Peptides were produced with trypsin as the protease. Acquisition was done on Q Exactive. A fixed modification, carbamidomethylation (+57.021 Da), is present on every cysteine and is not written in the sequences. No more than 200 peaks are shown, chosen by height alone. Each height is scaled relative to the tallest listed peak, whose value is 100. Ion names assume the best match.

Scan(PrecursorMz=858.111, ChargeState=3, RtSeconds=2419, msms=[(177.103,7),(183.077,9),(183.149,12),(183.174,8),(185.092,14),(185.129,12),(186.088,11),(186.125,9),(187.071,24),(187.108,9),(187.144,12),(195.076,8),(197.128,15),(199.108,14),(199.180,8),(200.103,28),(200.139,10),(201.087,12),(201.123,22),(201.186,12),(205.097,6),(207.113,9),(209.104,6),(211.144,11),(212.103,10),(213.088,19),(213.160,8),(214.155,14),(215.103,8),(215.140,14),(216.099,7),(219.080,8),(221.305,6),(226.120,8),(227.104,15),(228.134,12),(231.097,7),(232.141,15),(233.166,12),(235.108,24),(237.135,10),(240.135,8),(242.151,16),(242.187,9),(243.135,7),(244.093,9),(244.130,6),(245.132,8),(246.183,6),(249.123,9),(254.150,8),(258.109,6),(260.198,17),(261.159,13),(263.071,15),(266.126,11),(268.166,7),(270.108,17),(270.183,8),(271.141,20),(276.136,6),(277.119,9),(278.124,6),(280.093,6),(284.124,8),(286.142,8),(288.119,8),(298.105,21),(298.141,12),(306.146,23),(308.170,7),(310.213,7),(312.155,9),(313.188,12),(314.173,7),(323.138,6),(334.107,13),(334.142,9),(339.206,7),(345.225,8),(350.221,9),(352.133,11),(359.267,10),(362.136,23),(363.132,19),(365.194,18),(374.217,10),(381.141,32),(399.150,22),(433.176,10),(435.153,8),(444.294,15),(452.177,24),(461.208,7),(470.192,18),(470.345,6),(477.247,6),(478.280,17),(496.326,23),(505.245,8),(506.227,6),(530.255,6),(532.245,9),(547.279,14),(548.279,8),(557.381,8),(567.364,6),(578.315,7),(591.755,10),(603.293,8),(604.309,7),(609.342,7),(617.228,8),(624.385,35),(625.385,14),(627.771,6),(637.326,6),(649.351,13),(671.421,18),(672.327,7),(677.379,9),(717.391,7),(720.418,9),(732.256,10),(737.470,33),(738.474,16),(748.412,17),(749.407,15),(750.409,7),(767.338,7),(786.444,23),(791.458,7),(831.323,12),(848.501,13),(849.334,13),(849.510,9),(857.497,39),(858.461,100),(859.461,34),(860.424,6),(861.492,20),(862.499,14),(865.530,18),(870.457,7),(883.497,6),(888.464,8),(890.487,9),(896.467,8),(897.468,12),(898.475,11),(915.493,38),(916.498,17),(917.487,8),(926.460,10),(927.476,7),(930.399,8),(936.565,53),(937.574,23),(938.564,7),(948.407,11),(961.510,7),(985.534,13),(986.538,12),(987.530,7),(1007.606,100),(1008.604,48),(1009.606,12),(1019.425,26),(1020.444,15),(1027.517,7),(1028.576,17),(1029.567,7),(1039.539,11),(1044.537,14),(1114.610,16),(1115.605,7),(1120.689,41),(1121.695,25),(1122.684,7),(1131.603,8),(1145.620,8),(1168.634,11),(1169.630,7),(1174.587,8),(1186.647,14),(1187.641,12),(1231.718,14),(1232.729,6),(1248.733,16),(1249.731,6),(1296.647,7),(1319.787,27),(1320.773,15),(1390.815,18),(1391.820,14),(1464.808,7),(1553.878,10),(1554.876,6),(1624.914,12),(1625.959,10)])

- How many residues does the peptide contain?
  25 amino acid residues.

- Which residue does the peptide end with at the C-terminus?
  That is lysine (K).

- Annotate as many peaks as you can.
  y2 +IK = 260.198, y3 +V = 359.267, y4 +H = 496.326, y5 +A = 567.364, y6 +G = 624.385, y7 +L = 737.470, y8 +Q = 865.530, y9 +A = 936.565, y10 +A = 1007.606, y11 +I = 1120.689, y12 +Q = 1248.733, y13 +A = 1319.787, y14 +A = 1390.815, y15 +Y = 1553.878, y16 +A = 1624.914, b2 +EG = 187.071, b8 = 849.334, b9 +V = 948.407, y2-H2O = 242.187, y8-NH3 = 848.501, y12-NH3 = 1231.718, b3-H2O = 298.105, b4-H2O = 399.150, b5-H2O = 470.192, b6-H2O = 617.228, b7-H2O = 732.256, b8-H2O = 831.323, b9-H2O = 930.399, a3 = 288.119, int. LGA = 242.151, int. GAH = 266.126, int. VVA = 270.183, int. AAQ = 271.141, int. AYA = 306.146, int. AQI = 313.188, int. DVV = 314.173, int. AM(ox)D = 334.107, int. HVI = 350.221, int. GAHV = 365.194, int. AM(ox)DV = 433.176, int. TAM(ox)D = 435.153, int. M(ox)DVV = 461.208, y6 M+1 = 625.385, y7 M+1 = 738.474, y8-NH3 M+1 = 849.510, y9 M+1 = 937.574, y10 M+1 = 1008.604, y10 M+2 = 1009.606, y11 M+1 = 1121.695, y12-NH3 M+1 = 1232.729, y12 M+1 = 1249.731, y14 M+1 = 1391.820, y15 M+1 = 1554.876

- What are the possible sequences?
  EGETAM(ox)DVVAYAAQIAAQLGAHVIK (confidence 0.99)

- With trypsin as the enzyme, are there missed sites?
  No, none.

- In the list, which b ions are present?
  b2, b8 and b9.